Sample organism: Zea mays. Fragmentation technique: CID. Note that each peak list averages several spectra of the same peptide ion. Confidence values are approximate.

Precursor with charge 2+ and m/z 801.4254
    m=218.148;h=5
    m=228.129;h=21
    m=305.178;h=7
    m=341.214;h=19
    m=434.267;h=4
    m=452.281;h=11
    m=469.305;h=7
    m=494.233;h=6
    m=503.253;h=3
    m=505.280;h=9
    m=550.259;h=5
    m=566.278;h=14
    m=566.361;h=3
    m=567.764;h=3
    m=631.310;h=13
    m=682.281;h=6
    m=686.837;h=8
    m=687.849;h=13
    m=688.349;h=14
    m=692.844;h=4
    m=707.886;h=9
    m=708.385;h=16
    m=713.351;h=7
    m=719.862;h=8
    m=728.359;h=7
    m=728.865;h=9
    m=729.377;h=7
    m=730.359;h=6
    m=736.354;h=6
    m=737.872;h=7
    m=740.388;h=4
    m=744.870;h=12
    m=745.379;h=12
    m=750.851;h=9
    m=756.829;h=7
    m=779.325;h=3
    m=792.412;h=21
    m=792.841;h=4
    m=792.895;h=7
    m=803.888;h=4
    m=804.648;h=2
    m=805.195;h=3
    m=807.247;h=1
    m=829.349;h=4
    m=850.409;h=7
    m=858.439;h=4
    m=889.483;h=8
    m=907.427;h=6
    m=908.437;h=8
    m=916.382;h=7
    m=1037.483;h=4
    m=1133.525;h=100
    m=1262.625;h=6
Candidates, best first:
- LNLKPEGHFNFSAK (prob. 0.99)
Mods: none; Molecular formula: C74H112N20O20; Theoretical neutral mass: 1600.8362 Da; Order taken from the database: N10-F11
Fragment ions:
y2: 218.15
b2: 228.13
y3: 305.18
b3: 341.21
b4-NH3: 452.28
b4: 469.31
y5: 566.28
b5: 566.36
y11++: 631.31
PEGHFN internal: 682.28
y12++: 687.85
y12++ isotope: 688.35
b12++: 692.84
y6: 713.35
b13-NH3++: 719.86
b13++: 728.36
b13++ isotope: 728.87
b13++ 2nd isotope: 729.38
y13-NH3++: 736.35
y13++: 744.87
y13++ isotope: 745.38
precursor-H2O++: 792.41
precursor-NH3++: 792.90
y7: 850.41
b8: 889.48
y8: 907.43
y10: 1133.53